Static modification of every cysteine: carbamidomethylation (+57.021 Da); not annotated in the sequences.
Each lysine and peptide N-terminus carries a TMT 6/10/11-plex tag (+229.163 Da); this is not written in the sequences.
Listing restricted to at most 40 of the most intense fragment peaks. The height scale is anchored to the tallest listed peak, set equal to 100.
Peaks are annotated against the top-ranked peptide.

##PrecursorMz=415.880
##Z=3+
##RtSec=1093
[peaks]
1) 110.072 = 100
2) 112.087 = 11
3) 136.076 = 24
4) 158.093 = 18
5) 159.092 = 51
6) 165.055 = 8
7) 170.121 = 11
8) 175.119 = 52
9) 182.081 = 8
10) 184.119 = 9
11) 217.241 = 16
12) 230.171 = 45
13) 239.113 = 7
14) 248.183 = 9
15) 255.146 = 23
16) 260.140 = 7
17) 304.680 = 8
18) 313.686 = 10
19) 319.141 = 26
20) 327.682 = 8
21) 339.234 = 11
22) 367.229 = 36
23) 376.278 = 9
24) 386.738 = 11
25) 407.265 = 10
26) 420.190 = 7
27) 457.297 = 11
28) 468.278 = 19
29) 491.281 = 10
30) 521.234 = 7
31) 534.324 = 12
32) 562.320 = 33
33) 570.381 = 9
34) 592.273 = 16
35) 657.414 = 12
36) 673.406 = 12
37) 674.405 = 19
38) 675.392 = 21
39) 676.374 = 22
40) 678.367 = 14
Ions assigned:
110.072	immonium H
136.076	immonium Y
159.092	immonium W
182.081	y1
184.119	b1(2+)
230.171	whole tag
239.113	int. TH
319.141	y2
327.682	b3(2+)
339.234	a1
367.229	b1
420.190	y3
468.278	b2
521.234	y4
592.273	y5
Sequence: HTWATTHY, 0.99
Modifications: only the fixed ones
Molecular formula: C55[13C]4H81N14[15N]O15
Theoretical neutral mass: 1244.6141 Da
Matched intensity: 50%
Protein match: Rab effector Noc2 (Rph3al, O54880)
Neutral mass: 1244.618 Da
Order not fixed by the main ion series: none

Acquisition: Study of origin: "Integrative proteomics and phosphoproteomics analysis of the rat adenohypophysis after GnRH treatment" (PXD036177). Derived from Rattus norvegicus. The sample: material: adenohypophysis; multiplexed conditions: negative control and GnRH (gonadorelin) treated. The peptides result from digestion with trypsin. The peptide ions were fragmented by HCD; the mass spectrometer was Q Exactive HF.